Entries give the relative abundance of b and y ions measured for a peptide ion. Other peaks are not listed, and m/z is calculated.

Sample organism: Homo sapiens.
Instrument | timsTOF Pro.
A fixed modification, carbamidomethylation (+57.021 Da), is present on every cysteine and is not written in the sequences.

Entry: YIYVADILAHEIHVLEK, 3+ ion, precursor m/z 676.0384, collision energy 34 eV
	Mz 277.155 Int 763 <b2>
	Mz 313.187 Int 278 <y5^2>
	Mz 389.239 Int 459 <y3>
	Mz 440.218 Int 253 <b3>
	Mz 488.308 Int 417 <y4>
	Mz 502.780 Int 371 <y8^2>
	Mz 538.298 Int 784 <y9^2>
	Mz 539.286 Int 196 <b4>
	Mz 594.840 Int 222 <y10^2>
	Mz 625.367 Int 448 <y5>
	Mz 651.382 Int 144 <y11^2>
	Mz 701.374 Int 335 <b12^2>
	Mz 708.896 Int 516 <y12^2>
	Mz 725.350 Int 175 <b6>
	Mz 738.451 Int 186 <y6>
	Mz 744.414 Int 278 <y13^2>
	Mz 793.949 Int 577 <y14^2>
	Mz 867.493 Int 309 <y7>
	Mz 875.480 Int 1000 <y15^2>
	Mz 875.980 Int 835 <b15^2>
	Mz 932.022 Int 196 <y16^2>
	Mz 1004.552 Int 222 <y8>
	Mz 1075.589 Int 283 <y9>
	Mz 1188.674 Int 278 <y10>
	Mz 1301.758 Int 108 <y11>

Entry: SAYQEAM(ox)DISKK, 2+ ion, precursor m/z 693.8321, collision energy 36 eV
	Mz 322.140 Int 255 <b3>
	Mz 362.240 Int 1000 <y3>
	Mz 450.198 Int 175 <b4>
	Mz 475.324 Int 555 <y4>
	Mz 590.351 Int 372 <y5>
	Mz 650.278 Int 394 <b6>
	Mz 737.386 Int 489 <y6>
	Mz 808.423 Int 358 <y7>
	Mz 912.340 Int 482 <b8>
	Mz 937.466 Int 1000 <y8>
	Mz 1025.424 Int 88 <b9>
	Mz 1065.525 Int 80 <y9>
	Mz 1228.588 Int 146 <y10>

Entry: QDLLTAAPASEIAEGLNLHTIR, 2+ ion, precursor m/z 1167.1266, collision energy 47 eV
	Mz 244.093 Int 125 <b2>
	Mz 357.177 Int 1000 <b3>
	Mz 389.251 Int 825 <y3>
	Mz 526.310 Int 300 <y4>
	Mz 571.309 Int 137 <b5>
	Mz 639.394 Int 275 <y5>
	Mz 642.346 Int 137 <b6>
	Mz 713.383 Int 837 <b7>
	Mz 753.437 Int 462 <y6>
	Mz 923.542 Int 288 <y8>
	Mz 968.505 Int 375 <b10>
	Mz 1097.547 Int 300 <b11>
	Mz 1123.622 Int 275 <y10>
	Mz 1210.631 Int 538 <b12>
	Mz 1281.668 Int 137 <b13>
	Mz 1620.870 Int 137 <y15>